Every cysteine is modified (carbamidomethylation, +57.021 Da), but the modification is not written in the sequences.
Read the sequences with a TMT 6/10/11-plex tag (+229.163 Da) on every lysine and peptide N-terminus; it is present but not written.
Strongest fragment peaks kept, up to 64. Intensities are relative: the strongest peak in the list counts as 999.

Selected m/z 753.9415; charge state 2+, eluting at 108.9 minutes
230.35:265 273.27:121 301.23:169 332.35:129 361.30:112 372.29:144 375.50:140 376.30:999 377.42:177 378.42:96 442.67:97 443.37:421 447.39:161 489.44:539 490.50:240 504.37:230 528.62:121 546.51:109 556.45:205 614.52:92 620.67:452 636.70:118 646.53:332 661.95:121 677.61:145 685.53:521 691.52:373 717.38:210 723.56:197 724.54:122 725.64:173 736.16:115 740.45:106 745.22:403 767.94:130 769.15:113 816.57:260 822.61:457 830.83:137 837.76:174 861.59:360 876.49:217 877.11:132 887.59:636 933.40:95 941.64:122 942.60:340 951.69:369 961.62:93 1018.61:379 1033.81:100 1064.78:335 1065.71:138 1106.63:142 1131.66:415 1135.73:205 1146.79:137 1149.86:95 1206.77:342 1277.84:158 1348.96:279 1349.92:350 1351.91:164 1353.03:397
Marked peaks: [(376.30, "y1 +K"), (489.44, "y2 +I"), (620.67, "y3 +M"), (691.52, "y4 +A"), (822.61, "y5 +M"), (951.69, "y6 +E"), (1064.78, "y7 +L"), (1135.73, "y8 +A"), (1206.77, "y9 +A"), (301.23, "b1 +A"), (372.29, "b2 +A"), (443.37, "b3 +A"), (556.45, "b4 +L"), (685.53, "b5 +E"), (816.57, "b6 +M"), (887.59, "b7 +A"), (1018.61, "b8 +M"), (1131.66, "b9 +I"), (273.27, "a1"), (745.22, "p-H2O^2+"), (377.42, "y1 iso1"), (490.50, "y2 iso1"), (1065.71, "y7 iso1")]
Peptide matches:
* AAALEMAMIK, near certain
Elemental formula: C61[13C]8H121N13[15N]2O17S2 | Precursor error: -2.0 ppm | Share of listed intensity explained: 55% | Bond coverage: 9 of 9 | Taxon: Mus musculus

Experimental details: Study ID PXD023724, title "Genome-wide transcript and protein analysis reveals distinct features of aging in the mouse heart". organism=Mus musculus. Sample conditions: strain: Diversity Outbred; material: heart; mixed in run: 10 mice of ages 6, 12 and 18 months, both sexes. Protein digestion was performed with trypsin. Fragmentation by CID; spectra measured on Orbitrap Fusion. The fragment scans are low resolution (about ±0.5 m/z).